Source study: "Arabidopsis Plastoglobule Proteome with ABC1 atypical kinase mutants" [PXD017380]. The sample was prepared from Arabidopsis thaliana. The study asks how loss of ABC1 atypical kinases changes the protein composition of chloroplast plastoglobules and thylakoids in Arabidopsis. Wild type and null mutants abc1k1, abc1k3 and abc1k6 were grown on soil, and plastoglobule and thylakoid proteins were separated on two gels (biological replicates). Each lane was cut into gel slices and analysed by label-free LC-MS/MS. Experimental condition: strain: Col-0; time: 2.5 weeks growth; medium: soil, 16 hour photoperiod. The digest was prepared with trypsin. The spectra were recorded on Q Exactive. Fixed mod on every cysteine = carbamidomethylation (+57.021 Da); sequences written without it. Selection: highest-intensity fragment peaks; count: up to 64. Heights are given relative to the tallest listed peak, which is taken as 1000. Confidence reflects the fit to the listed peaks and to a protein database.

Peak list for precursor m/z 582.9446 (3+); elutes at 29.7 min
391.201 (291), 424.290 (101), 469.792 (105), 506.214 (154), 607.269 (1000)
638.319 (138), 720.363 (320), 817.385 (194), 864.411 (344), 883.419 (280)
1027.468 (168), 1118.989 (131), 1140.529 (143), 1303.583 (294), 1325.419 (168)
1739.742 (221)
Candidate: LSDKYQEYITDSER (prob. 99%)
Mods: none | Error: +0.7 ppm | Bonds covered: 8 of 13
Assignments:
607.269: y5
864.411: b7
720.363: y6
1303.583: y10
391.201: y3
883.419: y7
817.385: y13^2
1027.468: b8
506.214: y4
1140.529: y9